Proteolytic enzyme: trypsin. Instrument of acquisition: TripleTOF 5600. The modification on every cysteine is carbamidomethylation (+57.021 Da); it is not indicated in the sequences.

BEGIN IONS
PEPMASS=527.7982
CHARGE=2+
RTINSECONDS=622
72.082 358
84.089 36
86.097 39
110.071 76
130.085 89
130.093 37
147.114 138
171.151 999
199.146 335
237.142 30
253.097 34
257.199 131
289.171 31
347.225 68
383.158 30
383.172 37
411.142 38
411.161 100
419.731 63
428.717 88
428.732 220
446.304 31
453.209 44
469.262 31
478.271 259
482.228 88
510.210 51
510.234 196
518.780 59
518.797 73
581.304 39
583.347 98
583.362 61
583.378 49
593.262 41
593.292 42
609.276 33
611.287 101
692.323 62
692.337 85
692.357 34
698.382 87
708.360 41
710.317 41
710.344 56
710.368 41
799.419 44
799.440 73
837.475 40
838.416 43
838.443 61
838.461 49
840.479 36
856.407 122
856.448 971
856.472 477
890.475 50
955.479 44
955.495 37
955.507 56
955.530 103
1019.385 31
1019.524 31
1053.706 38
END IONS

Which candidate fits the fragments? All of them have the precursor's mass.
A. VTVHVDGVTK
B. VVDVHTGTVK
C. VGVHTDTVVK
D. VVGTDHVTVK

Option D: VVGTDHVTVK.

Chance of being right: 99%
Ions assigned: 171.15 = a_2+, 856.45 = y_8+, 72.08 = imm V, 199.15 = b_2+, 478.27 = y_9++, 428.73 = y_8++, 147.11 = y_1+, 955.53 = y_9+, 130.09 = y_1-NH3+, 698.38 = y_6+, 110.07 = imm H, 518.80 = precursor-H2O++, 799.44 = y_7+, 347.23 = y_3+, 419.73 = y_8-H2O++, 583.36 = y_5+, 838.44 = y_8-H2O+, 890.48 = b_9-H2O+, 708.36 = b_7+, 253.10 = internal DH, 469.26 = y_9-H2O++, 446.30 = y_4+